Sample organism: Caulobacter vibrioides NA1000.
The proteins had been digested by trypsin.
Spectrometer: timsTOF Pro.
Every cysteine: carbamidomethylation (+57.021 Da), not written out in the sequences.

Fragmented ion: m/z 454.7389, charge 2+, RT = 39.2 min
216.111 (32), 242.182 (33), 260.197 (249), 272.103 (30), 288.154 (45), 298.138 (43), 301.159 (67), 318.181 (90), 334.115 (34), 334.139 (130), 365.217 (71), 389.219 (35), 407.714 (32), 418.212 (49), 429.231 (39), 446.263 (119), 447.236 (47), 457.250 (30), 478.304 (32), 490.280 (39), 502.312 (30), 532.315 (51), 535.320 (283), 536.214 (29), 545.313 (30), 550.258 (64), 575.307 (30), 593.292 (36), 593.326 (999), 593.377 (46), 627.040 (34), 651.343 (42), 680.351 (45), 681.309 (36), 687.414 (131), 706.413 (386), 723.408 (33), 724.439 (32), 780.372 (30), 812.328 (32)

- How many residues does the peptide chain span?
  8 residues in total.

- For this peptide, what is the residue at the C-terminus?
  That is lysine (K).

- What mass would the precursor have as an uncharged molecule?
  907.463 Da, the result of (m/z minus 1.00728) times 2.

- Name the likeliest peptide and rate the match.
  DSLFADLK [99%]

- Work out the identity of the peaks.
  260.197: y_2 | 446.263: y_4 | 593.326: y_5 | 706.413: y_6 | 429.231: y_4-NH3 | 298.138: b_3-H2O | 288.154: a_3 | 334.139: int. FAD

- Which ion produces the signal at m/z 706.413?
  m/z 706.413 = y_6; the last 6 residues (LFADLK), charge 1+.

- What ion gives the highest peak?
  Peak m/z 593.326 -> y_5: the last 5 residues (FADLK), charge 1+.

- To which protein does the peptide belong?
  2OG-Fe(II) oxygenase-related protein (CCNA_02972, A0A0H3CBX2), residues 68 to 75.

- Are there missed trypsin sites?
  Zero.